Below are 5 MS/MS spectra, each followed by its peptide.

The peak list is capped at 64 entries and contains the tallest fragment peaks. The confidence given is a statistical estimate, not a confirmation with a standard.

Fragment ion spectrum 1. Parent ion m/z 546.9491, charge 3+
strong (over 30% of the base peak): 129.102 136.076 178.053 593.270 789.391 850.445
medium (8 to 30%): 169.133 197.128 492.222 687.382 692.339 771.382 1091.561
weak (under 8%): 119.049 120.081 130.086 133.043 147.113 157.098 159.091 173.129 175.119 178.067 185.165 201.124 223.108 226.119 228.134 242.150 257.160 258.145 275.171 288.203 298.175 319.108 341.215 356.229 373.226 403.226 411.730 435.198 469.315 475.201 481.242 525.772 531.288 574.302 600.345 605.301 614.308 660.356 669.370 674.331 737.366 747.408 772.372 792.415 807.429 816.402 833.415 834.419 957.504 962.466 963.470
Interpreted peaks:
147.113 → y_1
275.171 → y_2
435.198 → y_3
492.222 → y_4
593.270 → y_5
692.339 → y_6
789.391 → y_7
373.226 → b_3
600.345 → b_5
687.382 → b_6
850.445 → b_7
129.102 → y_1-H2O
130.086 → y_1-NH3
257.160 → y_2-H2O
258.145 → y_2-NH3
475.201 → y_4-NH3
674.331 → y_6-H2O
771.382 → y_7-H2O
772.372 → y_7-NH3
669.370 → b_6-H2O
833.415 → b_7-NH3
169.133 → int. PV-CO
173.129 → int. IS-CO
197.128 → int. PV
201.124 → int. IS
228.134 → int. LN
298.175 → int. PVT
319.108 → int. TGC[+57.0215]
341.215 → int. LNI
356.229 → int. KLN
469.315 → int. KLNI
133.043 → Imm-C(cam)
136.076 → Imm-Y
Rank 1: MKLNISYPVTGC[+57.0215]QK
Match confidence: 99%
Theoretical neutral mass: 1637.8269 Da; Explained intensity: 78%; Source protein: 40S ribosomal protein S6 (NEMVEDRAFT_v1g245093, A7SGC3); Residues: 1-14; Neutral mass: 1637.825 Da

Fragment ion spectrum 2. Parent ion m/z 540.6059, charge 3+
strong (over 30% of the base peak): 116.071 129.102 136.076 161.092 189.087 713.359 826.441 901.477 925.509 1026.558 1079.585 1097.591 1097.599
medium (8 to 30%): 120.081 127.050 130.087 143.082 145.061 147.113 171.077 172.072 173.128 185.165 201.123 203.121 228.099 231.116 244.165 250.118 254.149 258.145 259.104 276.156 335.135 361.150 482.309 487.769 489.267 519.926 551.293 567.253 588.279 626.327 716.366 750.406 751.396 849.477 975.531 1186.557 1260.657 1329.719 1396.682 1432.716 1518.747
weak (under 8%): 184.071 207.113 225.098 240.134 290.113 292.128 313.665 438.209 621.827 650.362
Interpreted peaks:
147.113 → y_1
276.156 → y_2
489.267 → y_4
626.327 → y_5
313.665 → y_5++
713.359 → y_6
826.441 → y_7
925.509 → y_8
1026.558 → y_9
1097.599 → y_10
1260.657 → y_11
716.366 → y_13++
1518.747 → y_14
189.087 → b_2
129.102 → y_1-H2O
130.087 → y_1-NH3
258.145 → y_2-H2O
1079.585 → y_10-H2O
621.827 → y_11-H2O++
171.077 → b_2-H2O
228.099 → b_3-H2O
161.092 → a_2
127.050 → int. SG-H2O
145.061 → int. SG
172.072 → int. GN
173.128 → int. TV-CO
201.123 → int. TV
225.098 → int. SH
259.104 → int. SGN
335.135 → int. GNY
438.209 → int. SHNV
136.076 → Imm-Y
Rank 1: TSGNYATVISHNVEK
Match confidence: 99%
Theoretical neutral mass: 1618.7951 Da; Explained intensity: 66%; Source protein: Large ribosomal subunit protein uL2 (NEMVEDRAFT_v1g234970, A7S5T9); Residues: 129-143; Neutral mass: 1618.796 Da

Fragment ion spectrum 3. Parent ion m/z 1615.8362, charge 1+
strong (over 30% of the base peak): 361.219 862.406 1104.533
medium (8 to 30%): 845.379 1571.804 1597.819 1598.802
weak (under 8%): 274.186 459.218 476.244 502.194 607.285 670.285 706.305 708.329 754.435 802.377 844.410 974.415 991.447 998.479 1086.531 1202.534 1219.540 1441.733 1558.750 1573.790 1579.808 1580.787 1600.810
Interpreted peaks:
274.186 → y_2
361.219 → y_3
476.244 → y_4
607.285 → y_5
708.329 → y_6
862.406 → y_8
991.447 → y_9
1104.533 → y_10
754.435 → b_7
845.379 → y_8-NH3
974.415 → y_9-NH3
1086.531 → y_10-H2O
1202.534 → y_11-NH3
1597.819 → precursor-H2O
1598.802 → precursor-NH3
502.194 → int. PGTMD
Rank 1: AILVDLEPGTMDSVR
Match confidence: 99%
Theoretical neutral mass: 1614.8287 Da; Explained intensity: 88%; Neutral mass: 1614.829 Da

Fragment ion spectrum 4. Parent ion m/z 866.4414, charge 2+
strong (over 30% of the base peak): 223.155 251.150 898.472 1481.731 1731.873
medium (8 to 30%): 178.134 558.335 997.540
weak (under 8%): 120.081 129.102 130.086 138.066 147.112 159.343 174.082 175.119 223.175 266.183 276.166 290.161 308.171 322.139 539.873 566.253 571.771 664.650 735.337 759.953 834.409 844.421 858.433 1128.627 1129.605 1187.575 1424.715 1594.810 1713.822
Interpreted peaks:
175.119 → y_1
558.335 → y_6
898.472 → y_10
997.540 → y_11
1424.715 → y_15
1481.731 → y_16
1594.810 → y_17
251.150 → b_2
308.171 → b_3
735.337 → b_7
834.409 → b_8
290.161 → b_3-H2O
223.155 → a_2
1731.873 → precursor
Rank 1: HIGPNTDVPAGDIGVGGR
Match confidence: 90%
Theoretical neutral mass: 1730.8700 Da; Explained intensity: 82%; Source protein: Glutamate dehydrogenase (NEMVEDRAFT_v1g227888, A7RFX2); Residues: 163-180; Neutral mass: 1730.868 Da

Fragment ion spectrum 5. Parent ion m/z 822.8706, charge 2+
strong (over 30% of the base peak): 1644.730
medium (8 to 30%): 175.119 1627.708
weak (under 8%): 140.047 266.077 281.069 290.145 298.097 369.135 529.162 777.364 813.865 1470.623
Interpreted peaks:
175.119 → y_1
290.145 → y_2
298.097 → b_2
369.135 → b_3
529.162 → b_4
1470.623 → b_13
813.865 → precursor-H2O++
1644.730 → precursor
Rank 1: C[+57.0215]HAC[+57.0215]IGGTNVREDR
Match confidence: 90%
Theoretical neutral mass: 1643.7257 Da; Explained intensity: 87%; Source protein: RNA helicase (NEMVEDRAFT_v1g236625, A7RTJ5); Residues: 138-151; Neutral mass: 1643.727 Da

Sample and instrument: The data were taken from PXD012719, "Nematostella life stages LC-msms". Species sampled: Nematostella vectensis. Digested with trypsin. Mass spectrometer: Q Exactive. Processing: isotope clusters collapsed and converted to charge 1; other peaks left as measured.